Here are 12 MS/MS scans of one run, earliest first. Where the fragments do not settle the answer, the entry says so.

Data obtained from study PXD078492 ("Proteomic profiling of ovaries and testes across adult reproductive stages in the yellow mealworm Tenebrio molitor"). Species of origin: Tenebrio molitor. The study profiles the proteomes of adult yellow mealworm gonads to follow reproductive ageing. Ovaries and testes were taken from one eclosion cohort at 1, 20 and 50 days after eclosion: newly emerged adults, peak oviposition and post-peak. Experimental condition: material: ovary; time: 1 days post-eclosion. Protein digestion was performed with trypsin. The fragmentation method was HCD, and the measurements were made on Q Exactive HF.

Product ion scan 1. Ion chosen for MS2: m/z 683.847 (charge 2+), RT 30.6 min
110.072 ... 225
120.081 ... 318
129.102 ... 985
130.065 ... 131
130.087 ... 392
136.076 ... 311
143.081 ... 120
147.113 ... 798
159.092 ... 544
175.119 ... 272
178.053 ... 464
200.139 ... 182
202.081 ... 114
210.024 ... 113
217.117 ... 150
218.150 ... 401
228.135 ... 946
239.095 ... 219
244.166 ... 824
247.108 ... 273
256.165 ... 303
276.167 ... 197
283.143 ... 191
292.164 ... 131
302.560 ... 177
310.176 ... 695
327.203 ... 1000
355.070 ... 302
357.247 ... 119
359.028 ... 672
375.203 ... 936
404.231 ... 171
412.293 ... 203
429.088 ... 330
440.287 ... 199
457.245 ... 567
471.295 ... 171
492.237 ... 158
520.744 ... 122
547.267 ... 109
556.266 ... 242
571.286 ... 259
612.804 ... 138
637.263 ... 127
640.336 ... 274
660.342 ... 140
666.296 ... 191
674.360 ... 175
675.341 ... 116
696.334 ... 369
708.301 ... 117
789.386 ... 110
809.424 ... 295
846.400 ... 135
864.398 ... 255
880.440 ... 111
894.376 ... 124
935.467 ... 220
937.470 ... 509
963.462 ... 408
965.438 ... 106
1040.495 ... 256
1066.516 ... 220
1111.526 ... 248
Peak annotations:
* 110.072 = immonium H
* 129.102 = y1-H2O
* 130.087 = y1-NH3
* 143.081 = b2
* 147.113 = y1
* 159.092 = immonium W
* 200.139 = y2-H2O
* 218.150 = y2
* 256.165 = b3
* 327.203 = b4
* 404.231 = y3
* 492.237 = y8^2+
* 520.744 = y9^2+
* 547.267 = y10-H2O^2+
* 556.266 = y10^2+
* 612.804 = y11^2+
* 674.360 = y6
* 675.341 = parent-NH3^2+
* 789.386 = y7
* 864.398 = b9
* 935.467 = a10
* 963.462 = b10
* 1040.495 = y9
* 1111.526 = y10
Candidates, best first:
#1 AAIAGH(+57.02)DGNVWAK | possible
#2 AAIAGHD(+57.02)GNVWAK | unlikely
The fragments leave the site open.

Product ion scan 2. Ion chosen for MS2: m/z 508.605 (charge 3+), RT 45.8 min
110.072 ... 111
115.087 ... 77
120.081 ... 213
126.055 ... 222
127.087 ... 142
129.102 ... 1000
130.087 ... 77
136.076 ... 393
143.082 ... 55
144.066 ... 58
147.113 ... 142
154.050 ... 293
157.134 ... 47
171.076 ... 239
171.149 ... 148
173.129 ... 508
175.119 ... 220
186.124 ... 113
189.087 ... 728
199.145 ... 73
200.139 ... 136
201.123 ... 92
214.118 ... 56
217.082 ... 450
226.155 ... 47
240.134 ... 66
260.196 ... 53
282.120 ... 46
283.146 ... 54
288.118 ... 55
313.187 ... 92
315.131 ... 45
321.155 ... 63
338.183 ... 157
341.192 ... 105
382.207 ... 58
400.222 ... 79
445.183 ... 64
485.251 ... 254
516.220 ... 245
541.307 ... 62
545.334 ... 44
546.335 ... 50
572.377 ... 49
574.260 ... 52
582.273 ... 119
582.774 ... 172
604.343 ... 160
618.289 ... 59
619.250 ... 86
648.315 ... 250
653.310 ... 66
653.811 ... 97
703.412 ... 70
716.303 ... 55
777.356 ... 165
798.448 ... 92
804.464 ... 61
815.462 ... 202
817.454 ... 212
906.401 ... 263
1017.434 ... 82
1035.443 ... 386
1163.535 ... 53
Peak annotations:
* 110.072 = immonium H
* 129.102 = y1-H2O
* 130.087 = y1-NH3
* 136.076 = immonium Y
* 147.113 = y1
* 186.124 = y2-H2O
* 282.120 = b2
* 341.192 = y3
* 445.183 = b3
* 516.220 = b4
* 541.307 = y5
* 798.448 = y8
Candidates, best first:
#1 (+57.02)-SHYAPLGSLTVHGK | unlikely
#2 SH(+57.02)YAPLGSLTVHGK | unlikely
The fragments leave the site open.

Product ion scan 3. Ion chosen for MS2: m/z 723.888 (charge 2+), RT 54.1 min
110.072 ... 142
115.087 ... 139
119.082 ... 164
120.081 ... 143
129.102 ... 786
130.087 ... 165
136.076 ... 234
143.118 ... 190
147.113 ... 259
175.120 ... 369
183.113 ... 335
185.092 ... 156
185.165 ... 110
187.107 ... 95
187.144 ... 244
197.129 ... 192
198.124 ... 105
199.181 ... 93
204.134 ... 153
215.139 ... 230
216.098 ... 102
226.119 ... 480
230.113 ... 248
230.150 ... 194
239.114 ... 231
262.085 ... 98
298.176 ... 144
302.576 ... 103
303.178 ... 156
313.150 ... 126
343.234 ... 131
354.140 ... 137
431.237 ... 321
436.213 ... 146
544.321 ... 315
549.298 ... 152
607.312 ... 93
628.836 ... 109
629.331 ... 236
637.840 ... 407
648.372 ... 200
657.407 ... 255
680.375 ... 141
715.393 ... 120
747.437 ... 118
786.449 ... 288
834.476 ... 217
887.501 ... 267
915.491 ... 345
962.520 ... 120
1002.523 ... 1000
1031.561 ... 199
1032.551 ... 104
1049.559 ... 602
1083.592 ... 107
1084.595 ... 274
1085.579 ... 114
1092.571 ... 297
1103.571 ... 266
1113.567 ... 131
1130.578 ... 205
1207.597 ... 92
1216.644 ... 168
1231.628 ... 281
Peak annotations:
* 175.120 = y1
* 187.144 = a2
* 197.129 = b2-H2O
* 215.139 = b2
* 298.176 = b3-H2O
* 303.178 = y2
* 431.237 = y3
* 544.321 = y4
* 607.312 = y10-H2O^2+
* 657.407 = y5
* 786.449 = y6
* 915.491 = y7
* 1002.523 = y8
* 1130.578 = y9
* 1231.628 = y10
Candidates, best first:
#1 ITTQSEELLQQR with an M+1 precursor | confident
Formula: C60H104N18O23
Monoisotopic mass: 1444.7522 Da
Matched intensity: 31%
Bonds covered: 10 of 11
Protein match: CLIP1 zinc knuckle domain-containing protein (GEV33_006905, A0A8J6LJB8)
Residues: 595-606

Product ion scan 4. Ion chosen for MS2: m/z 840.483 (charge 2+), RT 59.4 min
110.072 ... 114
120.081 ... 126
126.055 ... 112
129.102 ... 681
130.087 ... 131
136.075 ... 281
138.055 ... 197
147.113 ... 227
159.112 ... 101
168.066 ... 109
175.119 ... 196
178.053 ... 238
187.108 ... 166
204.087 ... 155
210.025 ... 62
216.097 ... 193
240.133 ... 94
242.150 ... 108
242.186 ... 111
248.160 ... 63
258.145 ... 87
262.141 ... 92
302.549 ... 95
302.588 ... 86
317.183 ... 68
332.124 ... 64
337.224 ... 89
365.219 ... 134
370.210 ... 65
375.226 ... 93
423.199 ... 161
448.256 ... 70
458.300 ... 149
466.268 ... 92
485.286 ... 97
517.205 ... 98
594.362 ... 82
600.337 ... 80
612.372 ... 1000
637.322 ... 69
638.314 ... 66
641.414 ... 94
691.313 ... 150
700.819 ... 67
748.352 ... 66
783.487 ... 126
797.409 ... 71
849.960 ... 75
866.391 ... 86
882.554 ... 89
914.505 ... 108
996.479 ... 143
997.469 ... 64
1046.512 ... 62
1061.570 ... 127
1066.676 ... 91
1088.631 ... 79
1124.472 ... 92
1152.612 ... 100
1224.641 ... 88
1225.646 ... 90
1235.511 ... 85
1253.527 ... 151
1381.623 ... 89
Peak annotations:
* 175.119 = y1
* 242.150 = b3
* 485.286 = y4
* 783.487 = y7
* 797.409 = b8
* 882.554 = y8
* 1066.676 = y10
Candidates, best first:
#1 AAVNQEALVAVKPNVR with an M+1 precursor | likely

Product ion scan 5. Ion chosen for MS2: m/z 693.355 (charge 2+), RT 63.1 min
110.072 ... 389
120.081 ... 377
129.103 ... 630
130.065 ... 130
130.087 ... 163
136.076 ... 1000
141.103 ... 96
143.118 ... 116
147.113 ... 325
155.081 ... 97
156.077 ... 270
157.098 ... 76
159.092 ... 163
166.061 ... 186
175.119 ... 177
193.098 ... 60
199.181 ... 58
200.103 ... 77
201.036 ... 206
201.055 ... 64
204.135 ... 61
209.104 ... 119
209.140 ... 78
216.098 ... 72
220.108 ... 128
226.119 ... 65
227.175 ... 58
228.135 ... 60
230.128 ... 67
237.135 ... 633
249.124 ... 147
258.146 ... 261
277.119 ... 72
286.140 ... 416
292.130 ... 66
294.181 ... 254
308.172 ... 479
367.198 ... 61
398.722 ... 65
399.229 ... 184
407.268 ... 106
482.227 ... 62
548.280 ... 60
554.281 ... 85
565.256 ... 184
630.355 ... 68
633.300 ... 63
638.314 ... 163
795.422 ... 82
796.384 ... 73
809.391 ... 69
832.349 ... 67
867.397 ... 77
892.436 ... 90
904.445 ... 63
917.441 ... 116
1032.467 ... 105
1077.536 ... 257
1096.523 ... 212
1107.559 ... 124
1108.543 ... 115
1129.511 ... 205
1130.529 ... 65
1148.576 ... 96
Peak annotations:
* 110.072 = immonium H
* 136.076 = immonium Y
* 156.077 = y1
* 209.140 = a2
* 237.135 = b2
* 308.172 = b3
* 633.300 = y6
* 867.397 = y8
* 1077.536 = y10
* 1148.576 = y11
Candidates, best first:
#1 VHAPLAYSGGYLH with an M+1 precursor | likely

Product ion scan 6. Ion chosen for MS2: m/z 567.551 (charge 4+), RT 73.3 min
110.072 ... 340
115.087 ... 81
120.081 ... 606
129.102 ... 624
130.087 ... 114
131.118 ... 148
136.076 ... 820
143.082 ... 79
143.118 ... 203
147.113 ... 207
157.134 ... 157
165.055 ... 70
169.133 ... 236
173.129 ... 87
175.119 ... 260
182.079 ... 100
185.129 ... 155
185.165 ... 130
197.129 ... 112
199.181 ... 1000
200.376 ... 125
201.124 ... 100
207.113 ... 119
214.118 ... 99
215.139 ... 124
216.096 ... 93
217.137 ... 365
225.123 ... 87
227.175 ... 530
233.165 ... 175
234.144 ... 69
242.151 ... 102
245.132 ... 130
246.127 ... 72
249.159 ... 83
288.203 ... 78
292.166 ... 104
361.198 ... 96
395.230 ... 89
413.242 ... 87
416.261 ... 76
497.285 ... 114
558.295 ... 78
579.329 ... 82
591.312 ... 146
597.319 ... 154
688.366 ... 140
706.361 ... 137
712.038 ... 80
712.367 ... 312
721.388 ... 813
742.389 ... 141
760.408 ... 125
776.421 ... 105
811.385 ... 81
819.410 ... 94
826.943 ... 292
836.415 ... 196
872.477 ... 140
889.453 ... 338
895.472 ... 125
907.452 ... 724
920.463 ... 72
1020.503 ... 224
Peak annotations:
* 110.072 = immonium H
* 136.076 = immonium Y
* 175.119 = y1
* 225.123 = b2-NH3
* 242.151 = b2
* 288.203 = y2
* 416.261 = y3
* 579.329 = y4
* 597.319 = y14^3+
* 742.389 = y5
* 776.421 = y12^2+
* 826.943 = y13^2+
* 895.472 = y14^2+
Candidates, best first:
#1 LQAYHTQTRPLVDYYQIR with an M+2 precursor | confident
Formula: C103H157N29O29
Monoisotopic mass: 2264.1702 Da
Matched intensity: 20%
Bonds covered: 9 of 17
Protein match: Adenylate kinase (Ak2, A0A8J6HLA2)
Residues: 606-623

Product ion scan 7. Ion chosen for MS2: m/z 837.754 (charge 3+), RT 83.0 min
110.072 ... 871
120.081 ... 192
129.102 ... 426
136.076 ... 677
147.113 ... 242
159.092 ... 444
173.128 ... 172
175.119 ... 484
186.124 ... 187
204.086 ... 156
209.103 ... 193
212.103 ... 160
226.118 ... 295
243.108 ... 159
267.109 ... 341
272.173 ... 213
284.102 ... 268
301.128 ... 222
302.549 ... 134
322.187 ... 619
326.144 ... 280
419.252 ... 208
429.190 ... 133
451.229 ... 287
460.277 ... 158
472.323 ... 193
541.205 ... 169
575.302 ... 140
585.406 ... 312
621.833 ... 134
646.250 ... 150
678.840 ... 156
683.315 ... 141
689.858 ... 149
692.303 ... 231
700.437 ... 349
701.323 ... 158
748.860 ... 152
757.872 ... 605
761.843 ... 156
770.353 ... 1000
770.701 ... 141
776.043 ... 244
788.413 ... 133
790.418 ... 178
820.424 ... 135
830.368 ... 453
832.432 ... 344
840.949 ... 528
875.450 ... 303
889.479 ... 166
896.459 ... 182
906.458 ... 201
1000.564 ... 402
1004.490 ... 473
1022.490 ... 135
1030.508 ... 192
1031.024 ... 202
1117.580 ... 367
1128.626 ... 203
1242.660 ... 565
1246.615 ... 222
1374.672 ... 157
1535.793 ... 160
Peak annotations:
* 110.072 = immonium H
* 136.076 = immonium Y
* 175.119 = y1
* 209.103 = int. AH
* 212.103 = int. PN
* 226.118 = b4^2+
* 243.108 = int. NQ
* 267.109 = int. HE
* 301.128 = int. YH
* 322.187 = b3
* 326.144 = int. PNN
* 419.252 = y7^2+
* 429.190 = int. QYH
* 451.229 = b4
* 472.323 = y4
* 585.406 = y5
* 621.833 = y10^2+
* 683.315 = b6-H2O
* 700.437 = y6
* 701.323 = b6
* 776.043 = y19^3+
* 830.368 = b7
* 832.432 = y14-NH3^2+
* 840.949 = y14^2+
* 896.459 = y15-H2O^2+
* 1000.564 = y8
* 1030.508 = y17^2+
* 1128.626 = y9
* 1242.660 = y10
Candidates, best first:
#1 IAHESYEPNNINQYHDIALLR with an M+1 precursor | confident
Formula: C111H168N32O35
Monoisotopic mass: 2509.2350 Da
Matched intensity: 52%
Bonds covered: 13 of 20

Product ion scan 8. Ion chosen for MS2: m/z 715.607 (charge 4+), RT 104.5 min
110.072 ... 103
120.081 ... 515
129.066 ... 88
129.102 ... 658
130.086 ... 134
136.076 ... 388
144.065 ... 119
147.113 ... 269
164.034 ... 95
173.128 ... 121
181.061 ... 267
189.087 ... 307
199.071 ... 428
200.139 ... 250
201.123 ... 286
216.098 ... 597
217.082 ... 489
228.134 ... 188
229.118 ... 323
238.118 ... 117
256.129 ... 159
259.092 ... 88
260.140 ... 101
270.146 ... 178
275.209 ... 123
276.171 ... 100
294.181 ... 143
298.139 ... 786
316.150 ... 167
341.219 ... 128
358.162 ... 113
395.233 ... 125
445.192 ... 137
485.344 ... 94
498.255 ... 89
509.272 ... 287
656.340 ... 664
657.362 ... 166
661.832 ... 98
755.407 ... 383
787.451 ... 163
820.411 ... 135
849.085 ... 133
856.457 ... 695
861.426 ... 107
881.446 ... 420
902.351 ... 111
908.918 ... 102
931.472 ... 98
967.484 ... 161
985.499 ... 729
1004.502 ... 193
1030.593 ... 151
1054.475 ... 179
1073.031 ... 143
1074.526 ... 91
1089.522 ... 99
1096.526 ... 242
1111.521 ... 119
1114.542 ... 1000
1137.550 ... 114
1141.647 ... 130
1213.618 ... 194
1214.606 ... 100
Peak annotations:
* 110.072 = immonium H
* 120.081 = immonium F
* 129.102 = y1-H2O
* 130.086 = y1-NH3
* 136.076 = immonium Y
* 147.113 = y1
* 199.071 = b2-NH3
* 216.098 = b2
* 238.118 = int. PSA-H2O
* 256.129 = int. PSA
* 275.209 = y2
* 276.171 = y6^3+
* 498.255 = int. PSALE
* 849.085 = y21^3+
* 881.446 = y22^3+
* 1004.502 = y16^2+
* 1073.031 = y17^2+
* 1137.550 = y18^2+
* 1141.647 = y9
Candidates, best first:
#1 SQPSALEHFETSMRDPAFYQLFKK with an M+2 precursor | probable
Formula: C130H193N33O38S
Monoisotopic mass: 2856.3905 Da
Matched intensity: 31%
Bonds covered: 9 of 23

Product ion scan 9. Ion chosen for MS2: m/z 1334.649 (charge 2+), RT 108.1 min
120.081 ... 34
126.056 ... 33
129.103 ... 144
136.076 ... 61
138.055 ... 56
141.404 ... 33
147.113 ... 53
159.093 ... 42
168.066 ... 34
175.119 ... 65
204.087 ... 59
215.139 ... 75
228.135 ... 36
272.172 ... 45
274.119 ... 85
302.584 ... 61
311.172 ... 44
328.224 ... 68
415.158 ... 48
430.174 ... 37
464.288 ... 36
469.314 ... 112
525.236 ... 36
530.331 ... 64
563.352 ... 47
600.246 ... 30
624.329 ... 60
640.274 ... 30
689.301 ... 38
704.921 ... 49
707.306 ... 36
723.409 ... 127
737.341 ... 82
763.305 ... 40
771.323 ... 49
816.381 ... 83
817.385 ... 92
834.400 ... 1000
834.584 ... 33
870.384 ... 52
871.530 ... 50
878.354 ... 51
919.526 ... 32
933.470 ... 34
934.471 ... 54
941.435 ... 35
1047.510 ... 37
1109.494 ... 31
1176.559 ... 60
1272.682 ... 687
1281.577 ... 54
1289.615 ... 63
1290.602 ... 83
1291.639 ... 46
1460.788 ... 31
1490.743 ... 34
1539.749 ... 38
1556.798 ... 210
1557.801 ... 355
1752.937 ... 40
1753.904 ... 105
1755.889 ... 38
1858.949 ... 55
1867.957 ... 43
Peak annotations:
* 129.103 = y1-H2O
* 136.076 = immonium Y
* 147.113 = y1
* 159.093 = immonium W
* 274.119 = b2
* 311.172 = int. NPV
* 430.174 = b4-H2O
* 464.288 = int. PVPGI
* 737.341 = y6
* 816.381 = y7-H2O
* 817.385 = y7-NH3
* 834.400 = y7
* 933.470 = y8
* 934.471 = y8 13C
* 1047.510 = y9
* 1109.494 = b10
* 1176.559 = y10
* 1556.798 = y14
* 1557.801 = y14 13C
* 1752.937 = y16
Candidates, best first:
#1 SWSSSTYNPVPGIIENVPPSNEYK with an M+3 precursor | probable
Formula: C120H177N29O40
Monoisotopic mass: 2664.2708 Da
Matched intensity: 47%
Bonds covered: 9 of 23
Protein match: 3-hydroxyisobutyrate dehydrogenase (GEV33_009687, A0A8J6HE63)
Residues: 196-219

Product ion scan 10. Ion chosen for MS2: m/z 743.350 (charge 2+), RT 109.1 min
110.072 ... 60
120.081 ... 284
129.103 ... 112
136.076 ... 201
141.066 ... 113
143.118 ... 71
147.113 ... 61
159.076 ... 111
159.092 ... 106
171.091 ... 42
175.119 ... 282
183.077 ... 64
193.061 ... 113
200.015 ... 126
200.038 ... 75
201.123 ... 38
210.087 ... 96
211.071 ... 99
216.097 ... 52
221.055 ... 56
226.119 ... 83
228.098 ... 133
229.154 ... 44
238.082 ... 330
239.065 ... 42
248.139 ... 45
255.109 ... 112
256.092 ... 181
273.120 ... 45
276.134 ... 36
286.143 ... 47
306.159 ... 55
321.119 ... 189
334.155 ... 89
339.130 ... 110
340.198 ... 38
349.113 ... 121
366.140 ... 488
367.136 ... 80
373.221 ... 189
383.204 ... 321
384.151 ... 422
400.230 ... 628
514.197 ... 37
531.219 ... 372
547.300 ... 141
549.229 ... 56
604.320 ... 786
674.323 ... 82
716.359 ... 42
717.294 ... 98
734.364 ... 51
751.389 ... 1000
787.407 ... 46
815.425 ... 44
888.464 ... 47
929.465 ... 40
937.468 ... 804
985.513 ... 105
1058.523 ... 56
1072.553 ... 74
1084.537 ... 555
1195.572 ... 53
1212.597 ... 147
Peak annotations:
* 120.081 = immonium F
* 159.076 = a1
* 159.092 = immonium W
* 175.119 = y1
* 216.097 = int. SQ
* 226.119 = int. PQ
* 248.139 = int. QF-CO
* 256.092 = b2-H2O
* 276.134 = int. QF
* 306.159 = int. FW-CO
* 334.155 = int. FW
* 383.204 = y3-NH3
* 384.151 = b3-H2O
* 400.230 = y3
* 531.219 = b4-H2O
* 547.300 = y4
* 549.229 = b4
* 604.320 = y5
* 717.294 = b5-H2O
* 734.364 = y6-NH3
* 751.389 = y6
* 937.468 = y7
* 1084.537 = y8
* 1195.572 = y9-NH3
* 1212.597 = y9
Candidates, best first:
#1 (+57.02)-ESQFWFGFPQR | possible
#2 E(+57.02)SQFWFGFPQR | unlikely
The fragments leave the site open.

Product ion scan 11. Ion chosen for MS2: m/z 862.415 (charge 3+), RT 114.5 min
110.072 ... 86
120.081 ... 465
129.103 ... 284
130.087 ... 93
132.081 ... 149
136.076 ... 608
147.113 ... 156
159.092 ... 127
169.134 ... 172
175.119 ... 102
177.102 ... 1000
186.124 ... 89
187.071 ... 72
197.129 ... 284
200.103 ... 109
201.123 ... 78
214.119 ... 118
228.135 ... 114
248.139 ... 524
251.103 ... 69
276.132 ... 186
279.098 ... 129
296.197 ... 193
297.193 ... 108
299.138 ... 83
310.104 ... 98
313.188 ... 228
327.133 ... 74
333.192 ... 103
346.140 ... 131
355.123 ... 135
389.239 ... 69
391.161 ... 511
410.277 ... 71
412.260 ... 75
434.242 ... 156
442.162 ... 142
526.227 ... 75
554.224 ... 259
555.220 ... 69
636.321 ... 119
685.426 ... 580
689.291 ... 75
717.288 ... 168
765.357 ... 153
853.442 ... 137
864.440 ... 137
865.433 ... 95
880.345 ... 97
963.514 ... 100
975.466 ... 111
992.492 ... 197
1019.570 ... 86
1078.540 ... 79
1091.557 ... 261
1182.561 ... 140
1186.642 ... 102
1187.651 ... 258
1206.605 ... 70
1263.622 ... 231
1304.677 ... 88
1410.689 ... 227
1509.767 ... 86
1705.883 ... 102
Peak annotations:
* 120.081 = immonium F
* 129.103 = y1-H2O
* 130.087 = y1-NH3
* 136.076 = immonium Y
* 147.113 = y1
* 169.134 = int. PV-CO
* 177.102 = a1
* 187.071 = int. AD
* 197.129 = int. PV
* 248.139 = a2
* 251.103 = int. DY-CO
* 276.132 = b2
* 279.098 = int. DY
* 296.197 = int. PVV
* 297.193 = int. PAK
* 299.138 = int. YY-CO
* 327.133 = int. YY
* 389.239 = y3
* 391.161 = b3
* 410.277 = int. PAKL
* 442.162 = int. DYY
* 526.227 = a4
* 554.224 = b4
* 685.426 = y6
* 689.291 = a5
* 717.288 = b5
* 853.442 = y16^2+
* 880.345 = b6
* 963.514 = y8
* 1078.540 = y9
* 1182.561 = y21-NH3^2+
* 1206.605 = y11
* 1263.622 = y12
* 1410.689 = y13
* 1509.767 = y14
* 1705.883 = y16
Candidates, best first:
#1 (+57.02)-FADYYYPVVFGGADYDPAKLEK | likely

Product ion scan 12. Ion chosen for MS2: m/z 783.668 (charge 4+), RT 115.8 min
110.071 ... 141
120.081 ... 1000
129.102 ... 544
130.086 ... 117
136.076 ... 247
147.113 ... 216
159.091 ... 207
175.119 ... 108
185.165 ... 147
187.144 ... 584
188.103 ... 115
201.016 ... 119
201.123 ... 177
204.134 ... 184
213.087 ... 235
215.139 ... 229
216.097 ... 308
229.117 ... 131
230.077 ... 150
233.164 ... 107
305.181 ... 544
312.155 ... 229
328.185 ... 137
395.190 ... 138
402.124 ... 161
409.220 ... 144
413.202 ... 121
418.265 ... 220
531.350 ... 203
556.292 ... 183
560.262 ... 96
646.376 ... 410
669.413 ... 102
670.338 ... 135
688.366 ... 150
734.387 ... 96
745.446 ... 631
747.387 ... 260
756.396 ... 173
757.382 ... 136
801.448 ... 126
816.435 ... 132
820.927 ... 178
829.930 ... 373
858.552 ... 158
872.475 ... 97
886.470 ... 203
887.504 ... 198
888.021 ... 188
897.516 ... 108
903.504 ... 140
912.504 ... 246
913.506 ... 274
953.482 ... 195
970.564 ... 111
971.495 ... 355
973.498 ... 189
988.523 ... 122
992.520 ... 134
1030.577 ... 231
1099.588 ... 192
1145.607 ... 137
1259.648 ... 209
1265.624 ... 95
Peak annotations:
* 110.071 = immonium H
* 120.081 = immonium F
* 129.102 = y1-H2O
* 130.086 = y1-NH3
* 147.113 = y1
* 187.144 = int. TI-CO
* 201.123 = y4-NH3^2+
* 204.134 = y2
* 213.087 = int. PD
* 215.139 = int. TI
* 229.117 = int. DI
* 230.077 = int. ND
* 305.181 = y3
* 312.155 = int. PDV
* 328.185 = int. DIV
* 402.124 = int. NDGD
* 409.220 = b4
* 413.202 = int. PDVT
* 418.265 = y4
* 531.350 = y5
* 556.292 = b5
* 646.376 = y6
* 745.446 = y7
* 747.387 = b14-H2O^2+
* 756.396 = b14^2+
* 820.927 = b15-H2O^2+
* 829.930 = b15^2+
* 886.470 = b16^2+
* 953.482 = b9-H2O
* 971.495 = b9
* 1030.577 = y10
* 1099.588 = b10
* 1145.607 = y11
* 1259.648 = y12
Candidates, best first:
#1 GTIHFNSTLKPDVTFIVNDGDIVDLITGK with an M+2 precursor | confident
Formula: C141H225N35O45
Monoisotopic mass: 3128.6394 Da
Matched intensity: 67%
Bonds covered: 17 of 28
Protein match: Sterol carrier protein 2 (GEV33_005978, A0A8J6HNJ2)
Residues: 1727-1755